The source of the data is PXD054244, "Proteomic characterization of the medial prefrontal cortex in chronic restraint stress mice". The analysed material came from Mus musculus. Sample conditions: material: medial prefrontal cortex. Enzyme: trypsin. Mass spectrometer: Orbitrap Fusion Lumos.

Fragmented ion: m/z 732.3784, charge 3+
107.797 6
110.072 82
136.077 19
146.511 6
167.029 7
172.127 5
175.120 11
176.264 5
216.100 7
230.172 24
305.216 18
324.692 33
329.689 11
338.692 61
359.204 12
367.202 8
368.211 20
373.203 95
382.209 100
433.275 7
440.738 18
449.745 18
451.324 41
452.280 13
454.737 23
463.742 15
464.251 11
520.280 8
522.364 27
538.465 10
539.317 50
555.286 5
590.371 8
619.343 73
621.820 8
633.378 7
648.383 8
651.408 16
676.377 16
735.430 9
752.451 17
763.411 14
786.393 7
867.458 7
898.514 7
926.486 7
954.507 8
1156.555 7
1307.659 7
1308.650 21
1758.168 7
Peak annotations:
451.32: y1+ +K(tmtpro)
522.36: y2+ +A
651.41: y3+ +E
752.45: y4+ +T
867.46: y5+ +D
954.51: y6+ +S
1156.56: y8+ +SD
452.28: b1+ +(tmtpro)-F
539.32: b2+ +S
676.38: b3+ +H
338.69: b3++
763.41: b4+ +S
382.21: b4++
926.49: b5+ +Y
463.74: b5++
520.28: b6++ +L
633.38: y3-H2O+
735.43: y4-NH3+
368.21: y4-NH3++
329.69: b3-H2O++
373.20: b4-H2O++
454.74: b5-H2O++
648.38: a3+
110.07: imm(H)
136.08: imm(Y)
305.22: cleaved tag
Putative peptide: (tmtpro)-FSHSYLSDSDTEAK(tmtpro) (very strong, 99%)
Monoisotopic mass: 2194.1039 Da
Mass error: +4.3 ppm
Cleavages seen: 12 of 13
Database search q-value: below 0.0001